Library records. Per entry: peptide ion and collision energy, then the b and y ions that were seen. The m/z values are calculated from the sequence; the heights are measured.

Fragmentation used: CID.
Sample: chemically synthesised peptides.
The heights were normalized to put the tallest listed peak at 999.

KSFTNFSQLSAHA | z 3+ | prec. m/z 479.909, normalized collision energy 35
149.579,"1" y3(2+)
182.105,"4" b3(2+)
193.095,"5" y4(2+)
216.134,"57" b2
227.114,"50" y2
249.637,"103" y5(2+)
289.650,"7" b5(2+)
298.151,"163" y3
313.666,"106" y6(2+)
357.182,"174" y7(2+)
363.184,"164" b6(2+)
363.203,"164" b3
385.183,"925" y4
406.701,"505" b7(2+)
430.717,"140" y8(2+)
464.250,"68" b4
470.730,"999" b8(2+)
487.738,"20" y9(2+)
498.267,"946" y5
527.272,"431" b9(2+)
538.262,"51" y10(2+)
570.788,"162" b10(2+)
578.293,"193" b5
606.306,"23" b11(2+)
611.796,"41" y11(2+)
626.326,"560" y6
655.312,"104" y12(2+)
674.836,"229" b12(2+)
713.358,"156" y7
725.362,"281" b6
812.394,"157" b7
860.426,"56" y8
940.452,"116" b8
974.469,"1" y9
1053.536,"1" b9
1075.517,"1" y10
1140.568,"1" b10

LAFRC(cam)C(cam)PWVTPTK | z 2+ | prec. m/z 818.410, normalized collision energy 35
248.160,"41" y2
332.197,"7" b3
345.213,"465" y3
366.208,"14" y6(2+)
404.683,"26" b6(2+)
446.261,"260" y4
453.210,"28" b7(2+)
488.298,"96" b4
494.750,"13" y8(2+)
545.329,"76" y5
546.249,"90" b8(2+)
595.784,"61" b9(2+)
646.307,"118" b10(2+)
648.329,"67" b5
694.834,"42" b11(2+)
726.350,"94" y11(2+)
731.409,"106" y6
745.358,"125" b12(2+)
761.868,"86" y12(2+)
828.461,"114" y7
905.412,"32" b7
988.492,"58" y8
1091.491,"167" b8
1148.523,"102" y9
1190.560,"700" b9
1291.607,"999" b10
1304.624,"178" y10
1388.660,"3" b11
1451.692,"13" y11
1489.708,"144" b12

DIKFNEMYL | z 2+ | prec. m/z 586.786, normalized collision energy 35
229.118,"68" b2
295.165,"251" y2
357.213,"85" b3
374.187,"16" b6(2+)
426.206,"87" y3
439.707,"55" b7(2+)
472.731,"73" y7(2+)
504.282,"55" b4
521.239,"999" b8(2+)
529.273,"98" y8(2+)
555.248,"89" y4
618.325,"44" b5
669.291,"25" y5
747.367,"135" b6
816.360,"95" y6
878.408,"520" b7
944.455,"190" y7
1041.471,"284" b8
1057.539,"2" y8

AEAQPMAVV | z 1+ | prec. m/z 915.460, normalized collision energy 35
272.124,"4" b3
288.192,"1" y3
400.183,"13" b4
419.232,"1" y4
497.235,"5" b5
516.285,"352" y5
628.276,"54" b6
644.344,"27" y6
699.313,"278" b7
715.381,"21" y7
798.381,"999" b8
844.423,"1" y8

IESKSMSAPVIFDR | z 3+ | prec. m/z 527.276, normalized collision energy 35
175.119,"22" y1
219.111,"11" y3(2+)
243.134,"49" b2
275.653,"18" y4(2+)
290.146,"19" y2
325.187,"3" y5(2+)
330.166,"7" b3
338.670,"2" b6(2+)
373.713,"999" y6(2+)
382.186,"9" b7(2+)
417.705,"135" b8(2+)
437.214,"180" y3
452.748,"27" y8(2+)
458.261,"27" b4
466.231,"98" b9(2+)
515.766,"219" b10(2+)
518.268,"174" y9(2+)
545.293,"3" b5
550.298,"245" y4
561.784,"5" y10(2+)
572.308,"99" b11(2+)
625.832,"7" y11(2+)
645.842,"11" b12(2+)
649.367,"84" y5
669.348,"299" y12(2+)
676.333,"83" b6
703.355,"41" b13(2+)
733.869,"57" y13(2+)
746.420,"215" y6
763.365,"37" b7
817.457,"21" y7
834.403,"340" b8
904.489,"6" y8
1030.524,"55" b10
1143.608,"1" b11

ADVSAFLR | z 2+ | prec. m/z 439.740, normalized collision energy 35
175.119,"89" y1
187.071,"164" b2
253.658,"3" y4(2+)
286.140,"335" b3
288.203,"99" y2
297.174,"3" y5(2+)
346.708,"365" y6(2+)
373.172,"194" b4
404.222,"16" y7(2+)
435.271,"339" y3
444.209,"1" b5
506.309,"420" y4
591.277,"54" b6
593.341,"999" y5
692.409,"511" y6
704.361,"104" b7
807.436,"11" y7

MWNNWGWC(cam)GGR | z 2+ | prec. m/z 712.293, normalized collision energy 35
232.140,"12" y2
289.162,"102" y3
318.127,"155" b2
318.140,"155" y5(2+)
346.650,"2" y6(2+)
432.170,"102" b3
449.193,"423" y4
546.213,"150" b4
553.733,"96" y9(2+)
635.272,"253" y5
646.773,"172" y10(2+)
692.293,"999" y6
732.292,"256" b5
789.314,"100" b6
878.373,"343" y7
975.393,"83" b7
992.416,"236" y8
1106.458,"492" y9
1135.424,"29" b8
1192.445,"13" b9
1249.467,"22" b10
1292.538,"18" y10

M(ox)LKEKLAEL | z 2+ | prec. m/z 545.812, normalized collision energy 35
261.127,"249" b2
261.145,"249" y2
287.184,"7" y5(2+)
323.683,"25" b5(2+)
332.182,"82" y3
380.225,"44" b6(2+)
389.222,"90" b3
415.744,"328" b7(2+)
415.753,"328" y7(2+)
445.266,"96" y4
472.295,"129" y8(2+)
480.265,"909" b8(2+)
518.264,"201" b4
573.361,"154" y5
646.359,"135" b5
702.403,"503" y6
759.443,"230" b6
830.480,"999" b7
830.498,"999" y7
943.582,"52" y8
959.523,"45" b8

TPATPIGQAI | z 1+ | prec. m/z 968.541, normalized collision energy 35
371.193,"151" b4
388.219,"200" y4
468.245,"59" b5
501.303,"117" y5
581.329,"324" b6
598.356,"33" y6
638.351,"7" b7
699.404,"7" y7
766.409,"27" b8
770.441,"20" y8
837.446,"999" b9
867.493,"12" y9

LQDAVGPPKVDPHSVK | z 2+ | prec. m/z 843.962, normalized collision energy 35
242.150,"3" b2
246.181,"1" y2
333.213,"33" y3
357.177,"16" b3
428.214,"16" b4
455.261,"4" y8(2+)
470.272,"18" y4
503.290,"4" b10(2+)
503.788,"4" y9(2+)
527.282,"13" b5
552.314,"10" y10(2+)
567.325,"702" y5
580.825,"19" y11(2+)
584.304,"19" b6
609.330,"7" b12(2+)
630.359,"22" y12(2+)
665.878,"95" y13(2+)
677.859,"10" b13(2+)
681.357,"4" b7
682.352,"25" y6
721.375,"40" b14(2+)
723.391,"45" y14(2+)
770.910,"91" b15(2+)
778.409,"9" b8
781.420,"17" y7
787.420,"10" y15(2+)
906.504,"5" b9
909.515,"7" y8
1005.573,"21" b10
1006.568,"32" y9
1103.621,"121" y10
1120.600,"999" b11
1160.642,"184" y11
1217.652,"3" b12
1259.711,"22" y12
1330.748,"3" y13
1354.711,"16" b13
1441.743,"5" b14
1445.775,"8" y14
1540.812,"1" b15

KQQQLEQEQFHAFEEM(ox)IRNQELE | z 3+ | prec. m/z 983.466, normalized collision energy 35
313.685,"13" b5(2+)
378.206,"8" b6(2+)
385.219,"19" b3
390.187,"55" y3
442.235,"6" b7(2+)
451.241,"27" y7(2+)
513.278,"18" b4
518.246,"38" y4
589.280,"33" y9(2+)
626.362,"144" b5
632.289,"62" y5
644.320,"185" b10(2+)
653.801,"17" y10(2+)
712.849,"829" b11(2+)
727.335,"16" y11(2+)
748.368,"999" b12(2+)
755.405,"216" b6
788.390,"755" y6
821.902,"376" b13(2+)
831.383,"461" y13(2+)
883.463,"246" b7
886.424,"694" b14(2+)
901.474,"838" y7
950.945,"415" b15(2+)
968.947,"116" y15(2+)
1012.506,"192" b8
1024.463,"367" b16(2+)
1033.468,"92" y16(2+)
1048.509,"190" y8
1081.005,"342" b17(2+)
1097.497,"311" y17(2+)
1140.564,"189" b9
1159.055,"220" b18(2+)
1162.018,"165" y18(2+)
1177.552,"384" y9
1216.077,"93" b19(2+)
1218.560,"388" y19(2+)
1280.106,"238" b20(2+)
1282.590,"134" y20(2+)
1287.633,"380" b10
1306.594,"478" y10
1346.619,"434" y21(2+)
1401.169,"11" b22(2+)
1410.648,"608" y22(2+)
1424.692,"67" b11
1453.663,"494" y11
1495.729,"21" b12
1524.700,"378" y12
1642.797,"8" b13
1661.759,"111" y13
1771.840,"3" b14

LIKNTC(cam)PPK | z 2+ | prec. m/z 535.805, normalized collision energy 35
227.175,"70" b2
235.160,"1" b4(2+)
244.166,"35" y2
251.128,"1" y4(2+)
285.684,"2" b5(2+)
341.218,"241" y3
355.270,"28" b3
414.226,"130" b7(2+)
422.721,"999" y7(2+)
462.752,"13" b8(2+)
469.313,"76" b4
479.263,"212" y8(2+)
501.249,"69" y4
570.361,"21" b5
602.297,"109" y5
716.340,"514" y6
730.392,"121" b6
827.444,"45" b7
844.435,"408" y7
924.497,"5" b8
957.519,"10" y8

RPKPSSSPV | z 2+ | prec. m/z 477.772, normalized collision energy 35
215.139,"739" y2
240.158,"4" b4(2+)
254.161,"275" b2
283.674,"7" b5(2+)
302.171,"32" y3
370.706,"67" b7(2+)
382.256,"213" b3
389.203,"22" y4
399.721,"999" y8(2+)
419.233,"136" b8(2+)
573.288,"125" y6
653.373,"62" b6
701.383,"111" y7
740.405,"638" b7
798.436,"71" y8